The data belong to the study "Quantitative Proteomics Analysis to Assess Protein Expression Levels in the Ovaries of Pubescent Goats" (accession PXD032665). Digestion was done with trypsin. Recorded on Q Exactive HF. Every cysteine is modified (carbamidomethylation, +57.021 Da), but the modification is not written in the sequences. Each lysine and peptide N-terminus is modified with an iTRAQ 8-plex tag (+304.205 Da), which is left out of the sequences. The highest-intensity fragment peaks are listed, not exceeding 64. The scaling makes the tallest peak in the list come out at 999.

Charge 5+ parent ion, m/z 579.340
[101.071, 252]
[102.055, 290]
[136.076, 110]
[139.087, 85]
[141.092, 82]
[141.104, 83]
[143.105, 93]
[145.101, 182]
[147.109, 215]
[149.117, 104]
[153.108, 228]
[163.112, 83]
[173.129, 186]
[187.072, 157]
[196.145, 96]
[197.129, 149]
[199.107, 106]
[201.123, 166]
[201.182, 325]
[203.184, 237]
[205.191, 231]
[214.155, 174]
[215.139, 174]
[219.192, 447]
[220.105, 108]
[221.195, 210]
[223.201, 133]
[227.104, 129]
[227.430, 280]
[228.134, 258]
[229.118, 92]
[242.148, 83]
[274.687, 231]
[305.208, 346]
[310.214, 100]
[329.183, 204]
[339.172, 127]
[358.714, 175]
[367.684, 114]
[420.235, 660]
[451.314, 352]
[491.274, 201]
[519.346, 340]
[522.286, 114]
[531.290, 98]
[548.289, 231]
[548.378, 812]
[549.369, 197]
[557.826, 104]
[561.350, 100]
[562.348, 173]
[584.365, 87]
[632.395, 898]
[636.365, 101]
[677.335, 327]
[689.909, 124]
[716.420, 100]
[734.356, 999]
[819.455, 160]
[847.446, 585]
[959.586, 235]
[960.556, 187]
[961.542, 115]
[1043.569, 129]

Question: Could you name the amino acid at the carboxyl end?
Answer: Lysine, symbol K.

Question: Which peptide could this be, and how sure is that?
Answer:
1) DAGEGLLTVQILDPEGKPK: 0.99

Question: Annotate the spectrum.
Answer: immonium Q 101.071; immonium E 102.055; int LT-H2O 197.129; int TV 201.123; int QI-CO 214.155; int LT 215.139; int VQ 228.134; int LD 229.118; int QI 242.148; y2^2+ 274.687; tag ion 305.208; int TVQ 329.183; b1 420.235; y1 451.314; b2 491.274; y4^2+ 519.346; b3 548.289; y6^2+ 632.395; b4 677.335; y7^2+ 689.909; int PEGK 716.420; b5 734.356; b6 847.446; b8-H2O 1043.569